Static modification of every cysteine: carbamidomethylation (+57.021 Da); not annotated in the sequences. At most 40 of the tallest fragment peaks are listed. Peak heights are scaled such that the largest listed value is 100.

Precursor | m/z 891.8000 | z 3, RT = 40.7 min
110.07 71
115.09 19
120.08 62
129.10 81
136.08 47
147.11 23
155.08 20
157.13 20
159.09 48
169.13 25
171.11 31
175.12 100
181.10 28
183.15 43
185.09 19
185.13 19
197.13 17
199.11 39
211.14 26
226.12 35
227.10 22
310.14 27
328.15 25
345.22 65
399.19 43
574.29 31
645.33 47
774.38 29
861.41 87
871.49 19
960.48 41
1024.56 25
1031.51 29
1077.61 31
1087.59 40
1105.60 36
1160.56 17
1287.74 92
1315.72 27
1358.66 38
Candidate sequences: {"LAALRTSGTFSPLPTEAVSEAGGDVAR": "99%"}
Modifications: none
Molecular formula: C115H189N33O40
Error: +0.5 ppm
Matched intensity: 72%
Cleavages seen: 13 of 26
Assignments: 175.12 is y1 | 1287.74 is a13 | 861.41 is y9 | 345.22 is y3 | 120.08 is immonium F | 645.33 is y7 | 183.15 is internal PL-28 | 399.19 is internal PTEA | 960.48 is y10 | 1087.59 is b11-18 | 199.11 is internal PT | 1358.66 is y14 | 1105.60 is b11 | 574.29 is y6 | 1077.61 is a11 | 171.11 is internal AV | 774.38 is y8 | 1031.51 is y11 | 181.10 is internal PT-18 | 1315.72 is b13 | 310.14 is internal PTE-18 | 211.14 is internal PL | 328.15 is internal PTE | 157.13 is a2 | 185.13 is b2 | 185.09 is internal SP | 871.49 is b9 | 1160.56 is y12

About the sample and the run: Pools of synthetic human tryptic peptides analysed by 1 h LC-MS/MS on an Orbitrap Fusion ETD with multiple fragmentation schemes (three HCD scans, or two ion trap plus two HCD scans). Sample conditions: run type: standard. The spectra were recorded with HCD fragmentation. Sample: chemically synthesised peptides.